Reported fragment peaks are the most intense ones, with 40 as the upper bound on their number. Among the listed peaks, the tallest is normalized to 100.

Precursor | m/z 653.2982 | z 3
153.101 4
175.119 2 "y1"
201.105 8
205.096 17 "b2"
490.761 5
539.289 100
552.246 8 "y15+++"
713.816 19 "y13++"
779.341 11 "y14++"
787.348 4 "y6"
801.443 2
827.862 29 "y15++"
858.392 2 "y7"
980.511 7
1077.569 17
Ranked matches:
* FGVPMGYGGPHAAYFAC[+57.0215]R (high, 90%)
PTMs: carbamidomethylation on C17
Formula: C90H124N24O22S2
Monoisotopic mass: 1956.8763 Da
Bonds covered: 7 of 17
From protein: Glycine dehydrogenase (decarboxylating) 2 (gcvP2, Q88CI9)
Location: 273-290
Protein's organism: Pseudomonas putida
Neutral mass: 1956.873 Da

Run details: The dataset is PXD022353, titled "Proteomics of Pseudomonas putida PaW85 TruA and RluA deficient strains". Organism of origin: Pseudomonas putida KT2440. Conditions of this sample: strain: PaW85 (KT2440 isogenic); material: whole cells; genotype: rluA deletion; medium: M9 glucose + casamino acids; time: mid-log phase. Protein cleavage by trypsin. Tandem mass spectra were obtained on LTQ Orbitrap XL.